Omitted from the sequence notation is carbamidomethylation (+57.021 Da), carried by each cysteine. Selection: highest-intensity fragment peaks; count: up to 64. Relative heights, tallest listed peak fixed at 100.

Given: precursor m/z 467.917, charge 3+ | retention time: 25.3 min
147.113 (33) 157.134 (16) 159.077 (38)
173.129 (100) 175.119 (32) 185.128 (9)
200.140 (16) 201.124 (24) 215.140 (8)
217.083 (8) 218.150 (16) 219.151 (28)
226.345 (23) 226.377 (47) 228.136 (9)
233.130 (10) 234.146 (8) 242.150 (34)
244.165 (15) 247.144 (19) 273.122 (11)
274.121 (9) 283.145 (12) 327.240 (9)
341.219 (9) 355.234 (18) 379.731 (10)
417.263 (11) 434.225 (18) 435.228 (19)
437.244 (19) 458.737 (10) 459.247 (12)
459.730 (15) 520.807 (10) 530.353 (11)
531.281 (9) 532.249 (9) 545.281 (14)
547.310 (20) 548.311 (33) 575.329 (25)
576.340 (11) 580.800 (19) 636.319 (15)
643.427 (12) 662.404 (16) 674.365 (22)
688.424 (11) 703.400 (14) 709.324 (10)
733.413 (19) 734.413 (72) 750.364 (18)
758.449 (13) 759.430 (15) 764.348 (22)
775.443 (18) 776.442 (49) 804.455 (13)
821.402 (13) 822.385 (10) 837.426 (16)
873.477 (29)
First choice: LQASEN[Deamidated]DLLNKR
Certainty: 0.99
Other possibilities: n/a
Modified residues: deamidation on N6
Formula: C58H100N18O22
Calculated monoisotopic mass: 1400.7260 Da
Cleavages seen: 6 of 11
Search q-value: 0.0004
Protein match: TBC1 domain family member 1 (TBC1D1, Q86TI0)
Residues: 744-755
Species: Homo sapiens
Order not shown by the fragments: L1-Q2, S4-E5, L8-K11
Assignments:
147.113 (33)[none] 157.134 (16)[none] 159.077 (38)[none]
173.129 (100)[none] 175.119 (32)[y1] 185.128 (9)[none]
200.140 (16)[none] 201.124 (24)[none] 215.140 (8)[none]
217.083 (8)[none] 218.150 (16)[none] 219.151 (28)[none]
226.345 (23)[none] 226.377 (47)[none] 228.136 (9)[none]
233.130 (10)[none] 234.146 (8)[none] 242.150 (34)[b2]
244.165 (15)[none] 247.144 (19)[none] 273.122 (11)[none]
274.121 (9)[none] 283.145 (12)[none] 327.240 (9)[none]
341.219 (9)[none] 355.234 (18)[none] 379.731 (10)[y6²⁺]
417.263 (11)[none] 434.225 (18)[none] 435.228 (19)[none]
437.244 (19)[y7²⁺] 458.737 (10)[none] 459.247 (12)[none]
459.730 (15)[none] 520.807 (10)[none] 530.353 (11)[none]
531.281 (9)[none] 532.249 (9)[none] 545.281 (14)[y9²⁺]
547.310 (20)[none] 548.311 (33)[none] 575.329 (25)[none]
576.340 (11)[none] 580.800 (19)[y10²⁺] 636.319 (15)[y11-NH3²⁺]
643.427 (12)[y5] 662.404 (16)[none] 674.365 (22)[none]
688.424 (11)[none] 703.400 (14)[none] 709.324 (10)[none]
733.413 (19)[none] 734.413 (72)[none] 750.364 (18)[none]
758.449 (13)[y6] 759.430 (15)[none] 764.348 (22)[none]
775.443 (18)[none] 776.442 (49)[none] 804.455 (13)[none]
821.402 (13)[none] 822.385 (10)[none] 837.426 (16)[none]
873.477 (29)[y7]

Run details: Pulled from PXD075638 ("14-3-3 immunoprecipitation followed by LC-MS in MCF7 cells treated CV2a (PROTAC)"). This sample is of Homo sapiens origin. Proteolysis was carried out with trypsin. Mass spectrometer: Orbitrap Exploris 480. Fragmentation method: HCD.